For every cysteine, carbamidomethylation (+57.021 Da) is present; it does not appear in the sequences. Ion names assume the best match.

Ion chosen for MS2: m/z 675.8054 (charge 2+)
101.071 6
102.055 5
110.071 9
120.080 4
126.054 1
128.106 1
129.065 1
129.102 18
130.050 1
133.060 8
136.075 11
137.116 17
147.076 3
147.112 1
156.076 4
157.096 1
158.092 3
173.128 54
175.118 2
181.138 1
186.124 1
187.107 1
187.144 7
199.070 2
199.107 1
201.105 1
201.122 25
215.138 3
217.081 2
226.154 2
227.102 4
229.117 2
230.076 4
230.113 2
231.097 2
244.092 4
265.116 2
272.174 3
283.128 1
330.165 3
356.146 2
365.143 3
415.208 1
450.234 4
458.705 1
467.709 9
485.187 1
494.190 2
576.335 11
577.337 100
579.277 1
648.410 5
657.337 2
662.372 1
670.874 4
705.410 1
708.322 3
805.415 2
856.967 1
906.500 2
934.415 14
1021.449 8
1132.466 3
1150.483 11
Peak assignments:
147.11: y1 +K
450.23: y4 +AMT
579.28: y5 +E
708.32: y6 +E
934.42: y8 +PE
467.71: y8^2+
1021.45: y9 +S
1150.48: y10 +E
201.12: b2 +TV
330.17: b3 +E
129.10: y1-H2O
458.71: y8-H2O^2+
1132.47: y10-H2O
173.13: a2
356.15: int(PEE)
485.19: int(PEEE)
102.06: imm E
Top hit: TVESPEEEAMTK 0.99
Modifications: none | Chemical formula: C55H91N13O24S | Theoretical neutral mass: 1349.6021 Da | Error: -4.3 ppm | Intensity explained: 39% | Backbone bonds with an ion: 7 of 11 | Protein match: Protein AHNAK2 (AHNAK2, Q8IVF2) | Location: 5172-5183 | Precursor neutral mass: 1349.596 Da

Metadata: This one is from Homo sapiens. Fragmentation used: HCD.